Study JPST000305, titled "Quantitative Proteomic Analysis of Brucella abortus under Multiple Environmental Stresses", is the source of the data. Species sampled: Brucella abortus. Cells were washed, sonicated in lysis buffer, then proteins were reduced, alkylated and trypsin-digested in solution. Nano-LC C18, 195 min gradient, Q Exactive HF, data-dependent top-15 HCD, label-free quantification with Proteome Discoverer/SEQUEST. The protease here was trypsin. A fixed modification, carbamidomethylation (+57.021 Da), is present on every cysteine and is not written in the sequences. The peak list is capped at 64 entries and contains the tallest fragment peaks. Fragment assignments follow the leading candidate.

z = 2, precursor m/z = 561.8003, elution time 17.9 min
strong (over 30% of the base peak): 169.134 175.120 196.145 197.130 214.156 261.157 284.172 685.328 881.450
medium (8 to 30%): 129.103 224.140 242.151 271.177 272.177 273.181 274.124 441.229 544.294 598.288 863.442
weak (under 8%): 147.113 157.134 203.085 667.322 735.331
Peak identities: 147.11: y1 +K, 284.17: y2 +H, 685.33: y7, 881.45: y9 +PV, 441.23: y9++, 242.15: b2 +QL, 129.10: y1-H2O, 667.32: y7-H2O, 863.44: y9-H2O, 224.14: b2-H2O, 214.16: a2, 169.13: PV-CO internal, 197.13: PV internal
Top hit: QLPVSGAADHK [99%]
Elemental formula: C48H79N15O16; Theoretical neutral mass: 1121.5829 Da; Error: +2.8 ppm; Matched intensity: 62%; Cleavages seen: 4 of 10; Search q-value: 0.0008; Protein: Glyoxalase family protein (BruAb1_0860, Q57DQ8)